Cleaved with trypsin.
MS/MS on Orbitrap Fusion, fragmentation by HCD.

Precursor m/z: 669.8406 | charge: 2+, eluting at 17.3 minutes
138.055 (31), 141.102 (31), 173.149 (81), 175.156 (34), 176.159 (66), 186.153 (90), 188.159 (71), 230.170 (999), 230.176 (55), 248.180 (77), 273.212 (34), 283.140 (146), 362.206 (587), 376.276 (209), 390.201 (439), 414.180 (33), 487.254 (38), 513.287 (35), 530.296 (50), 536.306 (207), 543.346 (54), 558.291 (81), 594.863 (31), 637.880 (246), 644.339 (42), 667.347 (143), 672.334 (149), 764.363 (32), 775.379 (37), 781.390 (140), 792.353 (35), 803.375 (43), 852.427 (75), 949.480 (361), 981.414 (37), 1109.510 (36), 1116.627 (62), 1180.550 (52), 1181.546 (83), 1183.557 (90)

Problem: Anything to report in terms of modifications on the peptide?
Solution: Yes. Modification(s): a TMT 6/10/11-plex tag on the N-terminus, carbamidomethylation on C1, carbamidomethylation on C6 and a TMT 6/10/11-plex tag on K7.

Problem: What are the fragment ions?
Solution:
- 376.28: y1
- 536.31: y2
- 667.35: y3
- 781.39: y4
- 852.43: y5
- 949.48: y6
- 390.20: b1
- 487.25: b2
- 558.29: b3
- 672.33: b4
- 803.38: b5
- 764.36: y4-NH3
- 362.21: a1
- 530.30: a3
- 644.34: a4
- 775.38: a5
- 283.14: internal PAN
- 414.18: internal PANM
- 230.17: intact tag

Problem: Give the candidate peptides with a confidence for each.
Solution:
* [TMT6plex]-C[Carbamidomethyl]PANMC[Carbamidomethyl]K[TMT6plex] (prob. 0.99)

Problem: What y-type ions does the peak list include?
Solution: y1, y2, y3, y4, y5 and y6.